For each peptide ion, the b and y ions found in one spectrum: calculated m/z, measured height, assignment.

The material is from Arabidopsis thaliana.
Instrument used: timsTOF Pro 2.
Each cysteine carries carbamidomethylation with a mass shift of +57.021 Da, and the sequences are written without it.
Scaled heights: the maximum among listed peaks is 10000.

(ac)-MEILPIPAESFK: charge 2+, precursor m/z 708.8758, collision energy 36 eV
1. 303.101/10000 "b2"
2. 416.185/7524 "b3"
3. 678.346/6533 "y6"
4. 381.213/5991 "y3"
5. 888.483/5596 "y8"
6. 1001.567/5146 "y9"
7. 1114.651/4109 "y10"
8. 791.430/3416 "y7"
9. 510.256/2524 "y4"
10. 529.269/544 "b4"

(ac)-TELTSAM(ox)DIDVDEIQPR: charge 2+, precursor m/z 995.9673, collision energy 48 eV
1. 487.240/10000 "b4"
2. 272.172/8828 "y2"
3. 1346.626/8647 "y11"
4. 757.384/8379 "y6"
5. 971.479/7656 "y8"
6. 1199.590/7295 "y10"
7. 273.108/7119 "b2"
8. 386.192/6577 "b3"
9. 574.272/5405 "b5"
10. 1084.563/5137 "y9"
11. 792.344/4324 "b7"
12. 642.357/2343 "y5"
13. 1020.455/2072 "b9"

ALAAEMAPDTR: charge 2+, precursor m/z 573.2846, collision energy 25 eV
1. 456.245/10000 "b5"
2. 961.441/7241 "y9"
3. 690.324/6025 "y6"
4. 276.167/5962 "y2"
5. 488.246/5259 "y4"
6. 819.367/5000 "y7"
7. 890.404/4102 "y8"
8. 559.283/3911 "y5"

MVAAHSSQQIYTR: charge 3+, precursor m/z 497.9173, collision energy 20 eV
1. 631.318/10000 "y11(2+)"
2. 439.230/6265 "y3"
3. 470.719/6211 "b9(2+)"
4. 406.690/5894 "b8(2+)"
5. 595.799/5264 "y10(2+)"
6. 552.314/4685 "y4"
7. 680.852/4421 "y12(2+)"
8. 812.372/4158 "b8"
9. 680.373/3738 "y5"
10. 982.495/3315 "y8"
11. 895.463/2473 "y7"
12. 940.431/2211 "b9"

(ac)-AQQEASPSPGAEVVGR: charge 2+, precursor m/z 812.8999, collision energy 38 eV
1. 370.172/10000 "b3"
2. 499.215/8379 "b4"
3. 657.284/8237 "b6"
4. 968.516/7959 "y10"
5. 331.209/6479 "y3"
6. 630.357/6055 "y6"
7. 1126.585/6055 "y12"
8. 570.252/5493 "b5"
9. 687.378/4507 "y7"
10. 1255.628/4507 "y13"
11. 784.431/4226 "y8"
12. 871.463/3943 "y9"
13. 1055.548/3381 "y11"

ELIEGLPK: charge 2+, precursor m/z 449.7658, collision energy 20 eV
1. 656.398/10000 "y6"
2. 357.250/6240 "y3"
3. 243.134/4148 "b2"
4. 543.314/3972 "y5"
5. 244.166/3689 "y2"
6. 485.261/3262 "b4"
7. 356.218/2375 "b3"
8. 414.271/319 "y4"

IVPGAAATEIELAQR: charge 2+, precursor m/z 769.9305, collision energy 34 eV
1. 374.215/10000 "y3"
2. 213.160/8164 "b2"
3. 616.341/7349 "y5"
4. 1172.627/6938 "y11"
5. 1030.553/5918 "y9"
6. 303.178/5171 "y2"
7. 1101.590/4761 "y10"
8. 959.516/4150 "y8"
9. 1326.701/3538 "y13"

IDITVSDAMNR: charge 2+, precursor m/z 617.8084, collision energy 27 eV
1. 342.202/10000 "b3"
2. 542.318/9902 "b5"
3. 606.266/9424 "y5"
4. 893.415/9136 "y8"
5. 491.239/7500 "y4"
6. 792.367/7310 "y7"
7. 629.350/7114 "b6"
8. 693.298/6636 "y6"
9. 443.250/6060 "b4"
10. 1121.526/5000 "y10"
11. 1006.499/2212 "y9"

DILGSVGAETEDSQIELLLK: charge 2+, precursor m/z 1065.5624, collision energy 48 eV
1. 342.202/10000 "b3"
2. 260.197/6431 "y2"
3. 373.281/5674 "y3"
4. 1058.609/4866 "y9"
5. 399.224/4270 "b4"
6. 642.346/4216 "b7"
7. 486.365/4163 "y4"
8. 486.256/4055 "b5"
9. 585.324/3730 "b6"
10. 229.118/3298 "b2"
11. 1187.652/2920 "y10"
12. 728.492/2756 "y6"
13. 713.383/2703 "b8"
14. 1545.801/2649 "y14"
15. 1288.699/2433 "y11"
16. 943.582/2324 "y8"